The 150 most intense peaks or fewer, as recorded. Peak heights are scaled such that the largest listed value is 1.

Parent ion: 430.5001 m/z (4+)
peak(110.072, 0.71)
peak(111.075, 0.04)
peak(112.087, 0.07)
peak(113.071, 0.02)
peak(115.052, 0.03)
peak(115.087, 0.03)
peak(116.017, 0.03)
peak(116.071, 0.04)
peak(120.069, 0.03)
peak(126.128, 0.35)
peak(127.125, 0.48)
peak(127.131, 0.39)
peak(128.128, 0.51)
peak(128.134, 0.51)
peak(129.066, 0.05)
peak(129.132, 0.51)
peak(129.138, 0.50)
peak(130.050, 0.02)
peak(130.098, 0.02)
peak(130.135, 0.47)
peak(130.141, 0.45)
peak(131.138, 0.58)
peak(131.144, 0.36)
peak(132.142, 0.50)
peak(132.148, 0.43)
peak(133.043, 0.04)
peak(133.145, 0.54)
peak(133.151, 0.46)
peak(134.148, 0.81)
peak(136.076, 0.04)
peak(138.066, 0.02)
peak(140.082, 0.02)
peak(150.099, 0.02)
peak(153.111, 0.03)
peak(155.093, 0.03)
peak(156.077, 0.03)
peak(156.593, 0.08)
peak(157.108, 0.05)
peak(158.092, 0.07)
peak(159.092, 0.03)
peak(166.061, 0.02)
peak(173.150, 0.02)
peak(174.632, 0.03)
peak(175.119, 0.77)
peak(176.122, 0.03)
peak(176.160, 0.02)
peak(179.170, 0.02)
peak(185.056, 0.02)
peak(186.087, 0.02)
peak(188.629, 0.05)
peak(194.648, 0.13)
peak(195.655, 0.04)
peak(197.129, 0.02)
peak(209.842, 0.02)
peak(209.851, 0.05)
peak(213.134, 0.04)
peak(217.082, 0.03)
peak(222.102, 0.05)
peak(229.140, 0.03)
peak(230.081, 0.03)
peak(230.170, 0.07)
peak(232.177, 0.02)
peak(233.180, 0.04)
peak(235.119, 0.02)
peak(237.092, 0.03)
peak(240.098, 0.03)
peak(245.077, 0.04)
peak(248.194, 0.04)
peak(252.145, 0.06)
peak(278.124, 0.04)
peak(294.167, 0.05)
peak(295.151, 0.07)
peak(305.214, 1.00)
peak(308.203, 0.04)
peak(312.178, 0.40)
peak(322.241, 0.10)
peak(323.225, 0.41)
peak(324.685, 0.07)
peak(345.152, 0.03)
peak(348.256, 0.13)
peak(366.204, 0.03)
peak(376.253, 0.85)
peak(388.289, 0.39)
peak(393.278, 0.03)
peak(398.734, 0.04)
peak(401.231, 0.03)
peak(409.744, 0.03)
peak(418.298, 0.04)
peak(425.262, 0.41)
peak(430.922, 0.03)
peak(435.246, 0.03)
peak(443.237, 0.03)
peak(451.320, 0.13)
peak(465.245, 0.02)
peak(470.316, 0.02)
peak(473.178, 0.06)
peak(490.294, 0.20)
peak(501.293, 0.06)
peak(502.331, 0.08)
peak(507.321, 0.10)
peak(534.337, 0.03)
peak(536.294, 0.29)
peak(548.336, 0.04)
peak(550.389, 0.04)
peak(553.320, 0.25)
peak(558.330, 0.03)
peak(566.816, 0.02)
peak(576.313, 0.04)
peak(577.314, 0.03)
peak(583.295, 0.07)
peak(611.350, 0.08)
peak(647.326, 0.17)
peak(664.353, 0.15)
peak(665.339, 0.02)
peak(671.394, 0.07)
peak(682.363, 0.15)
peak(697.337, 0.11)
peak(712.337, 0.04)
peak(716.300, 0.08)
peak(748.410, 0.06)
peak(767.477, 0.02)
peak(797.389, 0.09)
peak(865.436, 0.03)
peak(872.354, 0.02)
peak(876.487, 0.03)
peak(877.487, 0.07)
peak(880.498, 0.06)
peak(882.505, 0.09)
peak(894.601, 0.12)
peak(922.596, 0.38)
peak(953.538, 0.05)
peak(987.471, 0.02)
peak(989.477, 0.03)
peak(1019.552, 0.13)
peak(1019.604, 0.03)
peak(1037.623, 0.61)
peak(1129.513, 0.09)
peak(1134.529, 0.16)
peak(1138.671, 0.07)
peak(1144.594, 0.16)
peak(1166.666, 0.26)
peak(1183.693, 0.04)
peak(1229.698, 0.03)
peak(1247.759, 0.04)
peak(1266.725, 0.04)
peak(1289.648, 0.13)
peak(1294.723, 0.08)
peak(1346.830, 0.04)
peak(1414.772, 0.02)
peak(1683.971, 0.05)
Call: [TMTpro]-ANK[TMTpro]DEQLHR (confidence 0.99)
Molecular formula: C61[13C]14H125N19[15N]4O22; Theoretical neutral mass: 1717.9721 Da; Mass error: -0.4 ppm; Protein: Rapamycin-insensitive companion of mTOR (RICTOR, A0A9F5N366); Location: 510-518; Taxon: Python bivittatus; Stretches of unproven order: none
Ion assignments: y1 (175.12) | y2 (312.18) | y2²⁺ (156.59) | y3 (425.26) | y3²⁺ (213.13) | y4 (553.32) | y5 (682.36) | y6 (797.39) | y7 (1229.70) | b1 (376.25) | b2 (490.29) | b3 (922.60) | b4 (1037.62) | b5 (1166.67) | b6 (1294.72) | y1-H2O (157.11) | y1-NH3 (158.09) | y2-H2O (294.17) | y2-NH3 (295.15) | y4-NH3 (536.29) | y5-H2O (664.35) | y5-NH3 (665.34) | b4-H2O (1019.60) | a1 (348.26) | a3 (894.60) | a5 (1138.67) | a6 (1266.73) | int. DE-CO (217.08) | int. DE (245.08) | int. K[TMTpro]D (548.34) | imm(H) (110.07) | imm(R-NH3) (112.09) | whole tag (305.21) | reporter ion (126.13) | reporter ion (127.13) | reporter ion (127.13) | reporter ion (128.13) | reporter ion (128.13) | reporter ion (129.13) | reporter ion (129.14) | reporter ion (130.14) | reporter ion (130.14) | reporter ion (131.14) | reporter ion (131.14) | reporter ion (132.14) | reporter ion (132.15) | reporter ion (133.15) | reporter ion (133.15) | reporter ion (134.15) | imm(H) iso1 (111.08) | y1 iso1 (176.12)

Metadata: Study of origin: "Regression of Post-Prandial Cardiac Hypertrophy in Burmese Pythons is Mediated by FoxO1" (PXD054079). Origin (species): Python bivittatus. The sample: material: heart ventricle tissue; mixed: pooled feeding timepoints (TMT multiplex). The enzyme used for digestion was trypsin. Acquisition was done on Q Exactive HF-X. These are deconvoluted peaks, so an ion of higher charge, the precursor included, can appear at its 1+ m/z.